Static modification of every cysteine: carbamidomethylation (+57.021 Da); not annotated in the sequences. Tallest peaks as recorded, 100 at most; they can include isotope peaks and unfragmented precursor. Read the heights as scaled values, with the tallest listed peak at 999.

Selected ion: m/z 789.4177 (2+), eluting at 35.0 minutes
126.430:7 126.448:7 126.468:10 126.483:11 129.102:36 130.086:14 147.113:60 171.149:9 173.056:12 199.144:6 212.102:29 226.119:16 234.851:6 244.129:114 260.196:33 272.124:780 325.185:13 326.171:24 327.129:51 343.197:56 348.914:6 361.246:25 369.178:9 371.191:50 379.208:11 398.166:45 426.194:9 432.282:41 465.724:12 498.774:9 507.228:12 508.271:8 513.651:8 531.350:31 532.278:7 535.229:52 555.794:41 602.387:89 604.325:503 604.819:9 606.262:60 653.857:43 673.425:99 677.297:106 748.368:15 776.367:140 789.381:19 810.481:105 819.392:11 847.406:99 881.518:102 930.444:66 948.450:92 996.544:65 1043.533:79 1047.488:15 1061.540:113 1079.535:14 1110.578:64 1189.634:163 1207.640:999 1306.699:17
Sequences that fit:
1) GDVVPNDAHAAVATLK	99%
Modified residues: none; Chemical formula: C68H112N20O23; Theoretical neutral mass: 1576.8209 Da; Mass error: -0.0 ppm; Explained intensity: 81%; Cleavages seen: 14 of 15; Measured neutral mass: 1576.821 Da
Peak assignments: 147.113: y1, 260.196: y2, 361.246: y3, 432.282: y4, 531.350: y5, 602.387: y6, 673.425: y7, 810.481: y8, 881.518: y9, 996.544: y10, 498.774: y10++, 1110.578: y11, 555.794: y11++, 1207.640: y12, 604.325: y12++, 1306.699: y13, 653.857: y13++, 173.056: b2, 272.124: b3, 371.191: b4, 1047.488: b11, 129.102: y1-H2O, 130.086: y1-NH3, 1189.634: y12-H2O, 244.129: a3, 343.197: a4, 171.149: internal VV-CO, 199.144: internal VV, 212.102: internal PN, 327.129: internal PND, 379.208: internal HAAV, 398.166: internal PNDA, 426.194: internal VPND, 535.229: internal PNDAH, 606.262: internal PNDAHA

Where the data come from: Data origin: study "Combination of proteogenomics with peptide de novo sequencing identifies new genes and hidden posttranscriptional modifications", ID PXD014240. The sample under study is from Sordaria macrospora. Experimental condition: strain: R19027 (wild type); genotype: wild type; genome: PRJNA391581; material: mycelium; time: 7 days; medium: BMM liquid medium; method: trypsin digestion, pH 8. The protease used was trypsin.